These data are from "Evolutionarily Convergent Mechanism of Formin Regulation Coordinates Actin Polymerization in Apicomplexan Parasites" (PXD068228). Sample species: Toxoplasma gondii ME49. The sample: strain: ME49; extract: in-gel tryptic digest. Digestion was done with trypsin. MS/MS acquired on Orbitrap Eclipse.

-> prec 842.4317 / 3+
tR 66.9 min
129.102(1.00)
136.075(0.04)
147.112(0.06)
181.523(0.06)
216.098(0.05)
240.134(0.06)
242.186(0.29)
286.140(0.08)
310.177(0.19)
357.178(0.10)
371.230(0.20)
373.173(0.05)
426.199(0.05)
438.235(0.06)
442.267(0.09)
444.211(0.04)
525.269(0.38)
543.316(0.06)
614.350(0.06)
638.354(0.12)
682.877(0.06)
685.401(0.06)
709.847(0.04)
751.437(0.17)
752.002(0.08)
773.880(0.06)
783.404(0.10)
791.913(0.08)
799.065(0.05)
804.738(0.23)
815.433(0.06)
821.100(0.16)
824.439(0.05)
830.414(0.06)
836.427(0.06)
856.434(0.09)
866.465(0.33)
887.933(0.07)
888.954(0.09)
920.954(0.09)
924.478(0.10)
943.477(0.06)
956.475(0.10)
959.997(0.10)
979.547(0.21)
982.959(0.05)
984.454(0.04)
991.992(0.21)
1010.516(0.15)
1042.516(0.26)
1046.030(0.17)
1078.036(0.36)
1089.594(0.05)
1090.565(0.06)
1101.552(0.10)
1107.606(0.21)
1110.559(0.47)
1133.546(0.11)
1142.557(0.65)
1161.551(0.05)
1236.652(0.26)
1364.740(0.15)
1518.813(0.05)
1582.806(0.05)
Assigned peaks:
  147.112 y1
  310.177 y2
  438.235 y3
  525.269 y4
  638.354 y5
  751.437 y6
  866.465 y7
  979.547 y8
  1107.606 y9
  1236.652 y10
  1364.740 y11
  682.877 y11++
  1582.806 y13
  791.913 y13++
  856.434 y14++
  920.954 y15++
  956.475 y16++
  991.992 y17++
  1042.516 y18++
  1078.036 y19++
  1142.557 y20++
  804.738 y21+++
  242.186 b2
  371.230 b3
  442.267 b4
  543.316 b5
  614.350 b6
  943.477 b9
  1161.551 b11
  709.847 b13++
  773.880 b14++
  830.414 b15++
  887.933 b16++
  129.102 y1-H2O
  1089.594 y9-H2O
  1518.813 y13-CH4SO
  783.404 y13-NH3++
  824.439 y14-CH4SO++
  888.954 y15-CH4SO++
  924.478 y16-CH4SO++
  959.997 y17-CH4SO++
  1010.516 y18-CH4SO++
  1046.030 y19-CH4SO++
  1110.559 y20-CH4SO++
  1133.546 y20-H2O++
  821.100 prec-CH4SO+++
  836.427 prec-H2O+++
  216.098 int. SQ
  357.178 int. QID
  373.173 int. EATA
  136.075 Y immonium
Sequence: LKEATAAEEAM(ox)KEQIDLISQYK, near certain, 99%
Molecular formula: C109H181N27O39S
Precursor error: +0.1 ppm
Bonds covered: 20 of 21
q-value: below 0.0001
Source protein: Uncharacterized protein (TGME49_313380, A0A125YKB4)
Position in protein: 201-222
Organism: Toxoplasma gondii